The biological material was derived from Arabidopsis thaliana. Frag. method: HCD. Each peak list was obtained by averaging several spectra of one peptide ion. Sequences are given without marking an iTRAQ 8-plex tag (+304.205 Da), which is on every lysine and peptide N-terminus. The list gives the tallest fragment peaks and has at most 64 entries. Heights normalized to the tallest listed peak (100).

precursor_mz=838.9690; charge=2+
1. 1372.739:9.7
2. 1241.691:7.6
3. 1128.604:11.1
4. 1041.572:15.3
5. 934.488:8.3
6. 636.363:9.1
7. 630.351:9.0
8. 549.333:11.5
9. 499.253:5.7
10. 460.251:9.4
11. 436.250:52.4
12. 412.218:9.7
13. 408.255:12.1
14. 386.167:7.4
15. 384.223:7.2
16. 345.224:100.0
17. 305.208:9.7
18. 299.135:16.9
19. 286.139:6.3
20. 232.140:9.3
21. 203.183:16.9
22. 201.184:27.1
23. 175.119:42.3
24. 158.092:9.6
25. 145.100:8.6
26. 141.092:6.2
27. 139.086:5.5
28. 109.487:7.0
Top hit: MISPSNIAVDIGR
Conf.: firm
PTMs: only the fixed ones
Calculated mass: 1675.9234 Da
Explained intensity: 79%
Backbone bonds with an ion: 9 of 12
Protein: Geranylgeranyl diphosphate reductase, chloroplastic (CHLP, Q9CA67)
Protein positions: 122-134
Order not shown by the fragments: P4-N6, A8-V9
What each peak is: [(158.092, "y1-NH3"), (175.119, "y1"), (232.140, "y2"), (286.139, "internal-AVD"), (299.135, "internal-PSN"), (305.208, "whole tag"), (345.224, "y3"), (386.167, "internal-SPSN"), (408.255, "a1"), (412.218, "internal-PSNI"), (436.250, "b1"), (460.251, "y4"), (549.333, "b2"), (630.351, "y6"), (636.363, "b3"), (934.488, "b6"), (1041.572, "y10"), (1128.604, "y11"), (1241.691, "y12")]